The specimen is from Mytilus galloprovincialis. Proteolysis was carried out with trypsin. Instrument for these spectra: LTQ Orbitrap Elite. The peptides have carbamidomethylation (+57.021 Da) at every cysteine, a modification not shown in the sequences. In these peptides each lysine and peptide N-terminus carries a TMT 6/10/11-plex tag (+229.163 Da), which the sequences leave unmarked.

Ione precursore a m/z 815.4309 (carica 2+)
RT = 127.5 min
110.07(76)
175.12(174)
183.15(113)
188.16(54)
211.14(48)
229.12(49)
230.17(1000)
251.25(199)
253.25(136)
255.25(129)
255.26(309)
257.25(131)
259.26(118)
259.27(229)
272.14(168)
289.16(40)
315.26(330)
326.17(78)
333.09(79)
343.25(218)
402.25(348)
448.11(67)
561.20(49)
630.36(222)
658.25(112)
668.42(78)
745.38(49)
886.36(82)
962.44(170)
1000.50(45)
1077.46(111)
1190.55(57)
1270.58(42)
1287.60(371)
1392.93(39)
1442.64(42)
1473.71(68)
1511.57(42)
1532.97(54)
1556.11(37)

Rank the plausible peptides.
LPIDCGDIDINR
Certainty: 99%
Other contenders: nothing close

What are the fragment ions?
| m/z | ion |
|---|---|
| 230.17 | whole tag |
| 1287.60 | y11 |
| 402.25 | y3 |
| 315.26 | a1 |
| 630.36 | y5 |
| 343.25 | b1 |
| 175.12 | y1 |
| 962.44 | y8 |
| 272.14 | y2-NH3 |
| 183.15 | internal PI-CO |
| 658.25 | internal PIDCGD |
| 1077.46 | y9 |
| 333.09 | internal DCG |
| 326.17 | internal PID |
| 668.42 | b4 |
| 448.11 | internal DCGD |
| 1190.55 | y10 |
| 745.38 | y6 |
| 229.12 | internal ID |
| 211.14 | internal PI |
| 1000.50 | b7 |
| 1270.58 | y11-NH3 |
| 289.16 | y2 |

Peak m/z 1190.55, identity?
At m/z 1190.55 the ion is y10, which denotes the last 10 residues (IDCGDIDINR), charge 1+.

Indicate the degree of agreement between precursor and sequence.
Calc. m/z 815.4270, error +4.8 ppm.

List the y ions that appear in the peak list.
y1, y2, y3, y5, y6, y8, y9, y10 and y11.